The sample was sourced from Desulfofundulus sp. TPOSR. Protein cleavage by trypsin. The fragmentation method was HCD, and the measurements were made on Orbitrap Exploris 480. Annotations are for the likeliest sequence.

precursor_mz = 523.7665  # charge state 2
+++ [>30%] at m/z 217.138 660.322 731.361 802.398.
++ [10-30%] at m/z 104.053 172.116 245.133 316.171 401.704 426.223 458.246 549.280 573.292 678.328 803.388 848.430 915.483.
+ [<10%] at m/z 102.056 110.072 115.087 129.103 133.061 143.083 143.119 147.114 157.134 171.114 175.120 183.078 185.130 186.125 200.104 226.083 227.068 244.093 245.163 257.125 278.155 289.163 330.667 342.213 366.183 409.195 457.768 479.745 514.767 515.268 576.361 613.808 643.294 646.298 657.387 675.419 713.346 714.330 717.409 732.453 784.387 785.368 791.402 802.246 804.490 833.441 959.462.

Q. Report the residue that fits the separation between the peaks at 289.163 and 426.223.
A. The difference is 137.060, which corresponds to histidine (H), residue mass 137.059.

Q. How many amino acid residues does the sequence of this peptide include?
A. Residue count: 9.

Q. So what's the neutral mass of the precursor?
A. Mass (neutral) 1045.518 Da, computed as (m/z − 1.00728) × 2.

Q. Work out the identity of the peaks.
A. 104.053 -> imm M, 110.072 -> imm H, 115.087 -> internal-AA-CO, 143.083 -> internal-AA, 157.134 -> internal-LA-CO, 175.120 -> y1, 185.130 -> internal-LA, 217.138 -> a2, 245.133 -> b2, 289.163 -> y2, 316.171 -> b3, 330.667 -> y5^2, 366.183 -> y6^2, 401.704 -> y7^2, 409.195 -> y3-NH3, 426.223 -> y3, 458.246 -> y8^2, 573.292 -> y4, 643.294 -> y5-NH3, 660.322 -> y5, 713.346 -> y6-H2O, 714.330 -> y6-NH3, 731.361 -> y6, 784.387 -> y7-H2O, 785.368 -> y7-NH3, 802.398 -> y7, 915.483 -> y8

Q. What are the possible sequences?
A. MLAASFHNR (confident, 99%)

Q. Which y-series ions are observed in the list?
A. y1, y2, y3, y4, y5, y6, y7 and y8.

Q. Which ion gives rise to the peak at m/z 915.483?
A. At m/z 915.483 the ion is y8, which denotes the last 8 residues (LAASFHNR), charge 1+.

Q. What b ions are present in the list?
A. b2 and b3.

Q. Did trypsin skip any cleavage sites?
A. No, none.